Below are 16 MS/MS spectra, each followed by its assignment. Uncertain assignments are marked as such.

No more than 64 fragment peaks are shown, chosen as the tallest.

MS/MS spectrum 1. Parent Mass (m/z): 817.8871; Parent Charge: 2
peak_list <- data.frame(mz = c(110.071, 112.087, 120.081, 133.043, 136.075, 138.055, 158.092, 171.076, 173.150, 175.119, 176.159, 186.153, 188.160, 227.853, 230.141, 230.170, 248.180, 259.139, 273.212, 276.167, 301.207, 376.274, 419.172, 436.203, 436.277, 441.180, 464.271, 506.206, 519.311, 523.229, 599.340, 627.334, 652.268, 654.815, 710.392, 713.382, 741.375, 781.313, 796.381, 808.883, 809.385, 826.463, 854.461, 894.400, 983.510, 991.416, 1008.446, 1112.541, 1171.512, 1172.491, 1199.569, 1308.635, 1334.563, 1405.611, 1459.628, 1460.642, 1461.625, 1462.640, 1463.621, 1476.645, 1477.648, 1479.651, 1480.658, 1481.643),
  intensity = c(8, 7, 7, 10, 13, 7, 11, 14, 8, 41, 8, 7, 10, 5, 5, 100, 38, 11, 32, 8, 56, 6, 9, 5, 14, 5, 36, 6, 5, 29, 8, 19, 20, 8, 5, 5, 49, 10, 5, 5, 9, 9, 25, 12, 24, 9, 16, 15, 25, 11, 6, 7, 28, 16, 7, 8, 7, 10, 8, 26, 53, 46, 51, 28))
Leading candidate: [TMT6plex]-AYYNLEESC[Carbamidomethyl]TR
Assignment confidence: 99%
Alternatives: -
Backbone bonds with an ion: 10 of 10
Assigned peaks:
230.170	whole tag
301.207	b1
741.375	b4
175.119	y1
464.271	b2
273.212	a1
523.229	y4
1334.563	y10
854.461	b5
1171.512	y9
983.510	b6
652.268	y5
627.334	b3
1008.446	y8
1112.541	b7
436.277	a2
136.075	immonium Y
894.400	y7
259.139	y2-NH3
158.092	y1-NH3
133.043	immonium C(cam)
781.313	y6
809.385	prec-NH3 2+
991.416	y8-NH3
826.463	a5
419.172	y3-NH3
1460.642	b10
599.340	a3
276.167	y2
112.087	immonium R-NH3
1199.569	b8
506.206	y4-NH3
808.883	prec-H2O 2+
713.382	a4
441.180	internal YYN
436.203	y3

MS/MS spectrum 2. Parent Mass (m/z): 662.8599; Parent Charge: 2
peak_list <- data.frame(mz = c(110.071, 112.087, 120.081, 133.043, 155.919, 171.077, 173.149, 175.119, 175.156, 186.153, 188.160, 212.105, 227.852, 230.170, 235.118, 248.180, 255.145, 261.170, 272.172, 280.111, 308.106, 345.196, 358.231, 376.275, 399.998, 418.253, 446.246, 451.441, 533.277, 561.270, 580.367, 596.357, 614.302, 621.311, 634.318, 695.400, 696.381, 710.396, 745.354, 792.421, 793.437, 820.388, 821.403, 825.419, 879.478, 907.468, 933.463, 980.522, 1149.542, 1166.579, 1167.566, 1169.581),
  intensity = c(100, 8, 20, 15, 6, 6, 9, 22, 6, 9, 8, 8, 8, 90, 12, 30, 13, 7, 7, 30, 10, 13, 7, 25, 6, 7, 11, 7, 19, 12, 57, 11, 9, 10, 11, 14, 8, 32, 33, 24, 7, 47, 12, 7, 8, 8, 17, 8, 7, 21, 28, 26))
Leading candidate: [TMT6plex]-DTSPN[Deamidated]GFK[TMT6plex]
Assignment confidence: 99%
Alternatives: -
Backbone bonds with an ion: 6 of 7
Assigned peaks:
230.170	whole tag
580.367	y3
745.354	b5
376.275	y1
120.081	immonium F
533.277	b3
695.400	y4
345.196	b1
446.246	b2
879.478	y6
980.522	y7
418.253	a2

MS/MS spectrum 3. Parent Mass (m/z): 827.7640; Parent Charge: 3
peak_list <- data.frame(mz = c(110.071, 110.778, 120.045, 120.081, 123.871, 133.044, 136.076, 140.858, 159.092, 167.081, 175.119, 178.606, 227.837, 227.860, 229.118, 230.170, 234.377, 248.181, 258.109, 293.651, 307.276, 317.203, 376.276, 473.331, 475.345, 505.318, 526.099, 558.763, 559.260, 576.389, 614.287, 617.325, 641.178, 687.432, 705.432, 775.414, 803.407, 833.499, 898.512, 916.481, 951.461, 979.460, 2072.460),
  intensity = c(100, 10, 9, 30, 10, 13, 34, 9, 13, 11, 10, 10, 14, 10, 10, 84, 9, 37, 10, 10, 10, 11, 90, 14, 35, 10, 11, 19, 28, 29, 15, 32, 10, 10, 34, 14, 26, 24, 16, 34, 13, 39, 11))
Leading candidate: [TMT6plex]-SWNWLN[Deamidated]GEDTTIQETVK[TMT6plex] at M+1
Assignment confidence: 90%
Alternatives: -
Backbone bonds with an ion: 9 of 16
Assigned peaks:
376.276	y1
230.170	whole tag
475.345	y2
916.481	b5
705.432	y4
617.325	b3
576.389	y3
803.407	b4
833.499	y5
775.414	a4
159.092	immonium W
317.203	b1
687.432	y4-H2O

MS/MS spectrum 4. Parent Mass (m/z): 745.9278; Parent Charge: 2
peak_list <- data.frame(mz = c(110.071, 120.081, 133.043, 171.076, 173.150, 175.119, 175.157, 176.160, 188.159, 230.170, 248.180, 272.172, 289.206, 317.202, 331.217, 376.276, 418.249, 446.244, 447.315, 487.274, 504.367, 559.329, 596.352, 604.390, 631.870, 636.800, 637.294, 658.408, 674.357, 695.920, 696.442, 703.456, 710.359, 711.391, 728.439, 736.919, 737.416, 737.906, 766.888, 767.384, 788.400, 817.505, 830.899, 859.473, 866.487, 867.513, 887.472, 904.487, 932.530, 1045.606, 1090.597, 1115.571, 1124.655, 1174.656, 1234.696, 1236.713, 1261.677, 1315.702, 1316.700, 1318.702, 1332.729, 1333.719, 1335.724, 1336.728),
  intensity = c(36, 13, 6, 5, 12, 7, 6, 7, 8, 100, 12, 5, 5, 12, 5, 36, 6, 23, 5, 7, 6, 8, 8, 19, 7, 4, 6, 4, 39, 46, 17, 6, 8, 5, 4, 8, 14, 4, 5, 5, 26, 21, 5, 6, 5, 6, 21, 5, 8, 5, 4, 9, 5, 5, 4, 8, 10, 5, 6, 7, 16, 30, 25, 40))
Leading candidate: [TMT6plex]-SEIDNVK[Succinyl]K[TMT6plex]
Assignment confidence: 90%
Alternatives: -
Backbone bonds with an ion: 7 of 7
Assigned peaks:
230.170	whole tag
674.357	b4
376.276	y1
788.400	b5
446.244	b2
817.505	y4
887.472	b6
604.390	y2
737.416	prec-NH3 2+
317.202	b1
1115.571	b7
736.919	prec-H2O 2+
559.329	b3
932.530	y5
859.473	a6
703.456	y3
418.249	a2
1174.656	y7
1045.606	y6
289.206	a1

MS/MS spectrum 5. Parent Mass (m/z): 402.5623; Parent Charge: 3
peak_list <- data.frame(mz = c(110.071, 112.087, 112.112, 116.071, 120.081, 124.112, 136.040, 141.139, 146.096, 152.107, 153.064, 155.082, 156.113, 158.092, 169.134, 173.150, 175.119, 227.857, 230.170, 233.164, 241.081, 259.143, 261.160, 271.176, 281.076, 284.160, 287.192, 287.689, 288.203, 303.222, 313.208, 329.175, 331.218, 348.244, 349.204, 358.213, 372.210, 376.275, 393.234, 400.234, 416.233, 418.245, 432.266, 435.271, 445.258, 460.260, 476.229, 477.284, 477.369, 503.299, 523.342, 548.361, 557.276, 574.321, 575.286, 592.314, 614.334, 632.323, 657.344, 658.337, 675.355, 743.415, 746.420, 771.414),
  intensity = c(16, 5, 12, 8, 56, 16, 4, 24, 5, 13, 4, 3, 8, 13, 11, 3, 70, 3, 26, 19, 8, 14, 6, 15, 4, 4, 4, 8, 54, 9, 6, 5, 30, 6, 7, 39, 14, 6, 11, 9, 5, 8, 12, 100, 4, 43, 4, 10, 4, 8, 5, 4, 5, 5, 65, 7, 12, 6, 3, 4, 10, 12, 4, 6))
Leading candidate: [TMT6plex]-TEDT[Dehydrated]IFLR
Assignment confidence: 85%
Alternatives: something unlisted (15%)
Backbone bonds with an ion: 7 of 7
Assigned peaks:
435.271	y3
175.119	y1
575.286	b3
120.081	immonium F
288.203	y2
460.260	b2
331.218	b1
230.170	whole tag
233.164	internal IF-CO
271.176	y2-NH3
158.092	y1-NH3
743.415	a5
432.266	a2
303.222	a1
418.245	y3-NH3
261.160	internal IF
771.414	b5
557.276	b3-H2O
112.087	immonium R-NH3
548.361	y4
746.420	y6

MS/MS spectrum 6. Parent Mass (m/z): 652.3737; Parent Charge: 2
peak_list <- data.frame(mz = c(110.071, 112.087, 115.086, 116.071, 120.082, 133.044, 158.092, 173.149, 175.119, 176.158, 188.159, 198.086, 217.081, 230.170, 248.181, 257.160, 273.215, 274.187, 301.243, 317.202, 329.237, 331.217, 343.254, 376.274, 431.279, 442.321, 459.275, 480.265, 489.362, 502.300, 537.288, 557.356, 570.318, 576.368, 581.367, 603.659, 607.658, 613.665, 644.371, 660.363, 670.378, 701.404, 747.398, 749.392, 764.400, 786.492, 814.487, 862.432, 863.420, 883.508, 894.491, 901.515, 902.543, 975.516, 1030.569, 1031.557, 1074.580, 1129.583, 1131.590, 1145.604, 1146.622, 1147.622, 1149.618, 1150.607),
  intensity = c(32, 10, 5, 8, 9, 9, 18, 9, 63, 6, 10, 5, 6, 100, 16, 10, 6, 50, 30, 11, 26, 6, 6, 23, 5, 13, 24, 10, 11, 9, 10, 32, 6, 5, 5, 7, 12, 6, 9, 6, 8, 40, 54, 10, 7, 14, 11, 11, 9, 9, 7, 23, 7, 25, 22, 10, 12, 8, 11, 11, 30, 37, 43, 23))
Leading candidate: [TMT6plex]-VLDSGISEVR
Assignment confidence: 99%
Alternatives: -
Backbone bonds with an ion: 9 of 9
Assigned peaks:
230.170	whole tag
175.119	y1
747.398	y7
274.187	y2
701.404	b5
557.356	b3
301.243	a1
329.237	b1
975.516	y9
901.515	b7
1030.569	b8
158.092	y1-NH3
786.492	a6
442.321	b2
814.487	b6
862.432	y8
112.087	immonium R-NH3
257.160	y2-NH3
644.371	b4
883.508	b7-H2O
660.363	y6
217.081	internal SE

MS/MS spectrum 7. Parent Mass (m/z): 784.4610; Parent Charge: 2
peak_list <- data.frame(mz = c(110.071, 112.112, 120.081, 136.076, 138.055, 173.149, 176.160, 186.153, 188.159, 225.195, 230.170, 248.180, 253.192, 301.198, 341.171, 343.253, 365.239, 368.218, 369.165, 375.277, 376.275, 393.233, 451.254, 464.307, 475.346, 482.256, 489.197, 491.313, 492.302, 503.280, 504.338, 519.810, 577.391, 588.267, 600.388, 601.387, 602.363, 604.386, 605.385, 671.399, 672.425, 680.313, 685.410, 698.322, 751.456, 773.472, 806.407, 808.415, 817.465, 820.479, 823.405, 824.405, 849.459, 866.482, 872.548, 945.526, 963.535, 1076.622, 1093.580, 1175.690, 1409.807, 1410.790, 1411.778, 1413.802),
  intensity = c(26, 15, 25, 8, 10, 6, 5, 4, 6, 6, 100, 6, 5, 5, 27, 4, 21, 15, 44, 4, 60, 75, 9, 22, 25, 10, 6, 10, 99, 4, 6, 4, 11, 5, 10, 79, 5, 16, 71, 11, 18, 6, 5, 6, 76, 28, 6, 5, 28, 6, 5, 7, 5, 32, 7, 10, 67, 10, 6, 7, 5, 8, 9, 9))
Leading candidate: [TMT6plex]-YVLPN[Deamidated]FEVK[TMT6plex]
Assignment confidence: 99%
Alternatives: -
Backbone bonds with an ion: 8 of 8
Assigned peaks:
230.170	whole tag
492.302	b2
751.456	y4
393.233	b1
605.385	b3
963.535	y6
376.275	y1
866.482	y5
817.465	b5
475.346	y2
120.081	immonium F
464.307	a2
365.239	a1
604.386	y3
577.391	a3
945.526	y6-H2O
1076.622	y7
136.076	immonium Y
1175.690	y8
489.197	internal PN[Deamidated]FE
1093.580	b7
849.459	y5-NH3
588.267	internal PN[Deamidated]FEV

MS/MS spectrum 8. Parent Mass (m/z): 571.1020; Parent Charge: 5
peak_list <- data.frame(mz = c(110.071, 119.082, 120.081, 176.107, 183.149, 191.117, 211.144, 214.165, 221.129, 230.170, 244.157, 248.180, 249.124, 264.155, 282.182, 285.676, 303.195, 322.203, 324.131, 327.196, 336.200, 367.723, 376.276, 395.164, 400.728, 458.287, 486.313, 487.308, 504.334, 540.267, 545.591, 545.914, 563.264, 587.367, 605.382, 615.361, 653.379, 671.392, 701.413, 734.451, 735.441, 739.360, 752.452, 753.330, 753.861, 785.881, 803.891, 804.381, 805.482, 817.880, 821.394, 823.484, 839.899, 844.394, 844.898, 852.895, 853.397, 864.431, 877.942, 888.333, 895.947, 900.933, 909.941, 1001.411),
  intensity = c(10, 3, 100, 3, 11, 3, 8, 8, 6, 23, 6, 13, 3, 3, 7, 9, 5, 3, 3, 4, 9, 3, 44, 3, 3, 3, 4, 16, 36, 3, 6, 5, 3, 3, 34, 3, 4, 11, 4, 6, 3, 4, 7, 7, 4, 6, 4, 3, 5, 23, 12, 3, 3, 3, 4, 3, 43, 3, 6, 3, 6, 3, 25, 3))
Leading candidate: [TMT6plex]-K[Acetyl]GETFSC[Carbamidomethyl]MVGHEALPLAFTQK[TMT6plex]
Assignment confidence: 35%
Alternatives: something unlisted (65%)
Assigned peaks:
120.081	immonium F
376.276	y1
853.397	b13 2+
504.334	y2
605.382	y3
909.941	b14 2+
230.170	whole tag
817.880	b12 2+
487.308	y2-NH3
183.149	internal LP-CO
110.071	immonium H
211.144	internal LP
282.182	internal ALP
752.452	y4
221.129	internal TF-CO
244.157	y2-NH3 2+
545.591	b12 3+
805.482	y5-H2O
303.195	y3 2+
844.898	b13-H2O 2+ 13C
367.723	y4-H2O 2+
844.394	b13-H2O 2+
823.484	y5
249.124	internal TF
395.164	internal GHEA
324.131	internal GHE
587.367	y3-H2O
900.933	b14-H2O 2+

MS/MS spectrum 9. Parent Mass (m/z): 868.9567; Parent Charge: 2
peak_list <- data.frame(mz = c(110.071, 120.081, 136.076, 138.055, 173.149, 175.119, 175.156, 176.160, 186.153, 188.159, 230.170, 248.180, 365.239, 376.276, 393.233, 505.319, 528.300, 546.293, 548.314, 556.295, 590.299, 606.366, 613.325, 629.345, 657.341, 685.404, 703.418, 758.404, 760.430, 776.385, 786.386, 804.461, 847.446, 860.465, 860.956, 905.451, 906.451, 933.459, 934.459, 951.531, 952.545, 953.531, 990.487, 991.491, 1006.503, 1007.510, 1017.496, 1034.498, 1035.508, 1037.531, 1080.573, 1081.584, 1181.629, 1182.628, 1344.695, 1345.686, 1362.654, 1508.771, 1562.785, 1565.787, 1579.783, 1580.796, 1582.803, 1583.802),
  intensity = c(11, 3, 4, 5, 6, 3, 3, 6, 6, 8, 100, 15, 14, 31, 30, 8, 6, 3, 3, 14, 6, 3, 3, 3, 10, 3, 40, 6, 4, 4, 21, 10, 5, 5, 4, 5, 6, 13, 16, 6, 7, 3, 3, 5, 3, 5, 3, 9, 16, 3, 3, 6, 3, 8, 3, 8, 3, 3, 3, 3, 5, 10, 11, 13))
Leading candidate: [TMT6plex]-YYTEFTPTEK[TMT6plex]
Assignment confidence: 99%
Alternatives: -
Backbone bonds with an ion: 9 of 9
Assigned peaks:
230.170	whole tag
703.418	y4
376.276	y1
393.233	b1
786.386	b4
365.239	a1
556.295	b2
933.459	b5
804.461	y5
657.341	b3
1034.498	b6
505.319	y2
528.300	a2
951.531	y6
136.076	immonium Y
1181.629	y8
1080.573	y7
606.366	y3
120.081	immonium F
685.404	y4-H2O
629.345	a3
1344.695	y9
1006.503	a6

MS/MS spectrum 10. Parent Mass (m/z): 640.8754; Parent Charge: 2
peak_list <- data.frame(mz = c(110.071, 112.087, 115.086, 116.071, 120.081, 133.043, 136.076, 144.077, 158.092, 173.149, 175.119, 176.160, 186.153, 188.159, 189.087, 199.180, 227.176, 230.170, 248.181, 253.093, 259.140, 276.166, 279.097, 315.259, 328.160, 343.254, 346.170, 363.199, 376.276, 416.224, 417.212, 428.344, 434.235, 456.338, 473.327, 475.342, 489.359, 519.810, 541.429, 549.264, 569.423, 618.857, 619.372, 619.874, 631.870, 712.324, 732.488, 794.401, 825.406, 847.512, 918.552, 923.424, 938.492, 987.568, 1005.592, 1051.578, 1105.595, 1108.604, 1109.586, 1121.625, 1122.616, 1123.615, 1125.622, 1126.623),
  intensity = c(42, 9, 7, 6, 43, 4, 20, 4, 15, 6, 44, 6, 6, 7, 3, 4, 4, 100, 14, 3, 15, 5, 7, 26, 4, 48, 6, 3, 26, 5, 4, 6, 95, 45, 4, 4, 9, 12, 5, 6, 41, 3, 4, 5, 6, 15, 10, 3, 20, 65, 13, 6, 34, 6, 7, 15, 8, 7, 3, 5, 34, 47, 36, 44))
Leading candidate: not identified

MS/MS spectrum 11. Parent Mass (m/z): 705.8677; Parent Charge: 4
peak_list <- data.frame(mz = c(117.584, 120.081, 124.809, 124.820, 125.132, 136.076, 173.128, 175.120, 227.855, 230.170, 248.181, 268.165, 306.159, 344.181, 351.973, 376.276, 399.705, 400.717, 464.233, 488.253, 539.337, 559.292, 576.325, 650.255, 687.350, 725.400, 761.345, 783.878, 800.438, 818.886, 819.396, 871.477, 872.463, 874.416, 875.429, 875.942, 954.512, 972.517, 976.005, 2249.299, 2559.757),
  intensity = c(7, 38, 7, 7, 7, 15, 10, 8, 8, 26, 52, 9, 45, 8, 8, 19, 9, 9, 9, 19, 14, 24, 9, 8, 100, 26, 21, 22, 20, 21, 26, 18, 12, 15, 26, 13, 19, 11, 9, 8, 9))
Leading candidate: [TMT6plex]-EEAQLATVLAYALSSHC[Carbamidomethyl]PDMRAR at M+2
Assignment confidence: 90%
Alternatives: -
Backbone bonds with an ion: 8 of 22
Assigned peaks:
687.350	b4
230.170	whole tag
559.292	b3
800.438	b5
954.512	b7-H2O
488.253	b2
871.477	b6
136.076	immonium Y
874.416	y15 2+
972.517	b7
175.120	y1

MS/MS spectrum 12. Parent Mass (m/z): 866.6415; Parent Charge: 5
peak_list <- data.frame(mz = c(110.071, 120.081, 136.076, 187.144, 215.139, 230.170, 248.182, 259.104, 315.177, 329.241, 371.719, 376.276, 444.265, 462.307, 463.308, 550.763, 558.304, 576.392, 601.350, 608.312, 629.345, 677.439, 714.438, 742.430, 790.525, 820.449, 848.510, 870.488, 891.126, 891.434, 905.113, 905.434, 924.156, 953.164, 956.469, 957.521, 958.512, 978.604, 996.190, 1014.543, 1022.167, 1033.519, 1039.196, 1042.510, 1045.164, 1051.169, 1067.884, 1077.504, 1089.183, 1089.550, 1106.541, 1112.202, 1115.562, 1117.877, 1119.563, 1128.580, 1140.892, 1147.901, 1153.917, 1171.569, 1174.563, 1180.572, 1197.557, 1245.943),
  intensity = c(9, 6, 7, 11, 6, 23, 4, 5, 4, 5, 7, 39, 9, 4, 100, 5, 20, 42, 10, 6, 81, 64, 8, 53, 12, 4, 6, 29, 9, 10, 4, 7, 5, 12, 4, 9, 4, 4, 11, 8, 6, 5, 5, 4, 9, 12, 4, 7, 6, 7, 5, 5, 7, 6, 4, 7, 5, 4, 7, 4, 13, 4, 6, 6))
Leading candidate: no confident match

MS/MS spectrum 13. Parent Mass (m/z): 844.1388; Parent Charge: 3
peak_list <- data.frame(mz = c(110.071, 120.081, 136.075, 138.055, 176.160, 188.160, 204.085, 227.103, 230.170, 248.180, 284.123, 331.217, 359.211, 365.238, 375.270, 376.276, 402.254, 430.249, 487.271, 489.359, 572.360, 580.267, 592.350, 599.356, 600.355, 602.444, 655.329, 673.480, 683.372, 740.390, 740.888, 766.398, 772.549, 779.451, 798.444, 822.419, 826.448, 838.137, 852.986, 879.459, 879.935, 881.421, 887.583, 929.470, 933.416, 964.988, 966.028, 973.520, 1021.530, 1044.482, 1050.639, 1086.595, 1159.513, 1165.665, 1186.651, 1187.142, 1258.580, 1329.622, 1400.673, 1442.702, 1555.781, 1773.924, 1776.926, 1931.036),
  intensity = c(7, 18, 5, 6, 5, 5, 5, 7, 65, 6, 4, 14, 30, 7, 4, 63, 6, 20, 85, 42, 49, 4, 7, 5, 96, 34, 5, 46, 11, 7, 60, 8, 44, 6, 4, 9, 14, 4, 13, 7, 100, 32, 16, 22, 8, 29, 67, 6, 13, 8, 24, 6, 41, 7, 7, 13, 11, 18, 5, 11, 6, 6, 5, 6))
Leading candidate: [TMT6plex]-ELDN[Deamidated]RNMEVQRLEALLK[TMT6plex]
Assignment confidence: 25%
Alternatives: [TMT6plex]-ELDNRNMEVQ[Deamidated]RLEALLK[TMT6plex] (25%); [TMT6plex]-ELDNRN[Deamidated]MEVQRLEALLK[TMT6plex] (15%); something unlisted (35%)
The site of the modification is ambiguous.
Assigned peaks (top candidate):
230.170	whole tag
376.276	y1
673.480	y4
489.359	y2
602.444	y3
359.211	b1
964.988	b14 2+
929.470	b13 2+
331.217	a1
1021.530	b15 2+
1086.595	y16 2+
838.137	prec-H2O 3+

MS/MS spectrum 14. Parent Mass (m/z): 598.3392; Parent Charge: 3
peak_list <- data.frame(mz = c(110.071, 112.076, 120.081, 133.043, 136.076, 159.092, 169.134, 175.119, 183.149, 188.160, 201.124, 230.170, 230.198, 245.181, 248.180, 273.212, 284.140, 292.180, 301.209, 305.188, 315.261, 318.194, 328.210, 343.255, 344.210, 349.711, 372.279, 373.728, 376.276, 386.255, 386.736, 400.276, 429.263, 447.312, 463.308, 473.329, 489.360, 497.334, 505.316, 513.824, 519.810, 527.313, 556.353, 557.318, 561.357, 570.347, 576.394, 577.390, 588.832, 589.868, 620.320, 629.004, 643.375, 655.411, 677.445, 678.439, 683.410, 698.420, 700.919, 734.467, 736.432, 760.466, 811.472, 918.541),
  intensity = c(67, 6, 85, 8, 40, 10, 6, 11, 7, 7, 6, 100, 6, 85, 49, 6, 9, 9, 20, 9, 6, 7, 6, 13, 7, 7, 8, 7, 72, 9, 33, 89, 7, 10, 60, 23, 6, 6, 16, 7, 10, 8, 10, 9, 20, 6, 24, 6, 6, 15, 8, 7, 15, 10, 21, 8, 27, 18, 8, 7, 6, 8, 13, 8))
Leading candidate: [TMT6plex]-AVPWQGTM[Oxidation]TLSK[TMT6plex]
Assignment confidence: 99%
Alternatives: -
Backbone bonds with an ion: 9 of 11
Assigned peaks:
230.170	whole tag
400.276	b2
376.276	y1
463.308	y2
683.410	b4
576.394	y3
677.445	y4
301.209	b1
811.472	b5
655.411	a4
159.092	immonium W
372.279	a2
273.212	a1
497.334	b3

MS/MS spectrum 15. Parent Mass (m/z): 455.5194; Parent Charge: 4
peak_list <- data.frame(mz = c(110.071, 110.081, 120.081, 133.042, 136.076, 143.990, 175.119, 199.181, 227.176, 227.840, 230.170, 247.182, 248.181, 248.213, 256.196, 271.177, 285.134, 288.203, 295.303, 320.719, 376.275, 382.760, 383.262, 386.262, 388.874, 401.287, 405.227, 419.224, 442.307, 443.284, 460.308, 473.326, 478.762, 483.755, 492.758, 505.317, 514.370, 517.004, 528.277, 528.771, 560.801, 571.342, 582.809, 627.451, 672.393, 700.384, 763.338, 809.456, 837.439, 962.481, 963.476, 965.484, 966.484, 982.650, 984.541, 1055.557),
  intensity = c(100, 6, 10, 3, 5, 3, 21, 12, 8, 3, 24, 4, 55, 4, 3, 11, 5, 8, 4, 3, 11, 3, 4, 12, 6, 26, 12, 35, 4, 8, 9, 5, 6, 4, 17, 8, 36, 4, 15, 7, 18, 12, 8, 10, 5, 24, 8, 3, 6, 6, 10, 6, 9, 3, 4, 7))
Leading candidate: [TMT6plex]-VGGQEHFAHLLILR
Assignment confidence: 99%
Alternatives: -
Backbone bonds with an ion: 12 of 13
Assigned peaks:
110.071	immonium H
514.370	y4
419.224	b6 2+
401.287	y3
700.384	b5
230.170	whole tag
175.119	y1
492.758	b7 2+
528.277	b8 2+
386.262	b2
571.342	b4
199.181	internal LL-CO
271.177	y2-NH3
120.081	immonium F
627.451	y5
966.484	b7-H2O
288.203	y2
443.284	b3
227.176	internal LL
1055.557	b8
837.439	b6
672.393	a5
285.134	internal HF
483.755	b7-H2O 2+
382.760	y6 2+

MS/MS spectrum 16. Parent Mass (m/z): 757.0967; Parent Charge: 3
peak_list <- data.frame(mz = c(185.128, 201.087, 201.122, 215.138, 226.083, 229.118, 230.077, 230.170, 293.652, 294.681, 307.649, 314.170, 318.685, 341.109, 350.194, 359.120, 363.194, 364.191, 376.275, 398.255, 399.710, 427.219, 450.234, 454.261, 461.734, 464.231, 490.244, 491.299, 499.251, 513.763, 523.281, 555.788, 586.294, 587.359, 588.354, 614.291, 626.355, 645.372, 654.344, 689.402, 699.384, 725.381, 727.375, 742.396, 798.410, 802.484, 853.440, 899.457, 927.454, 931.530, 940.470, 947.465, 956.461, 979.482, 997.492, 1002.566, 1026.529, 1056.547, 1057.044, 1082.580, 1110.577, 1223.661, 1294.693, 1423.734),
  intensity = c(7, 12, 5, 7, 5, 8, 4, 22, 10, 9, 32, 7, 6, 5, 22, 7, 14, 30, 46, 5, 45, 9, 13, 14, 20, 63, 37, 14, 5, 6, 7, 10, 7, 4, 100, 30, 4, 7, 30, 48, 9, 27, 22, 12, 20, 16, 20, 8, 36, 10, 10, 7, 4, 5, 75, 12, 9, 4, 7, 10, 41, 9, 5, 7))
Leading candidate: none found

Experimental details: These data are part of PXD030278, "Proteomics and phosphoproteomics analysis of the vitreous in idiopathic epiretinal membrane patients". The material is from Homo sapiens. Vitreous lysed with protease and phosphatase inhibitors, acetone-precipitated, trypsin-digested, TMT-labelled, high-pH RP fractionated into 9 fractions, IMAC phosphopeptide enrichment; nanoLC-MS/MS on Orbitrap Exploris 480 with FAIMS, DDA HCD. Experimental condition: material: vitreous humor. Proteolytic enzyme: trypsin. Instrument = Orbitrap Exploris 480; fragmentation = HCD.